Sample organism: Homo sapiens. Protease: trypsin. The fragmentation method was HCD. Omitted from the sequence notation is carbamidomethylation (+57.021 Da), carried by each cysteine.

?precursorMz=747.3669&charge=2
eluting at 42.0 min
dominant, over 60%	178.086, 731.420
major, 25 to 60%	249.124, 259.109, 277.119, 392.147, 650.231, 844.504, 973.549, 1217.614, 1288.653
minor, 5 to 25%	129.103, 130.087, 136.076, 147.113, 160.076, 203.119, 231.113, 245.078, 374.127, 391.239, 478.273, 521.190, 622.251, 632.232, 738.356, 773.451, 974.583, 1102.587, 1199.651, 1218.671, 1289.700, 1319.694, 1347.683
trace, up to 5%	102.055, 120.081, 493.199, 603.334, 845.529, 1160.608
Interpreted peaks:
ion	m/z
immonium E	102.055
immonium F	120.081
y1-H2O+	129.103
y1-NH3+	130.087
immonium Y	136.076
y1+	147.113
a1+	178.086
int DE	245.078
a2+	249.124
b2-H2O+	259.109
b2+	277.119
y3+	391.239
b3+	392.147
b4+	521.190
b5+	650.231
y6+	731.420
prec-H2O++	738.356
y7+	844.504
y8+	973.549
y9+	1102.587
y10+	1217.614
y11+	1288.653
Interpretation: (+42.01)-YADEEIPRSPFK
Probability correct: 99%
Other contenders: none
Intensity explained: 81% | From protein: Filamin-B (FLNB, O75369) | Taxon: Homo sapiens | Observed mass: 1492.719 Da | Order taken from the database: P7-S9, P10-F11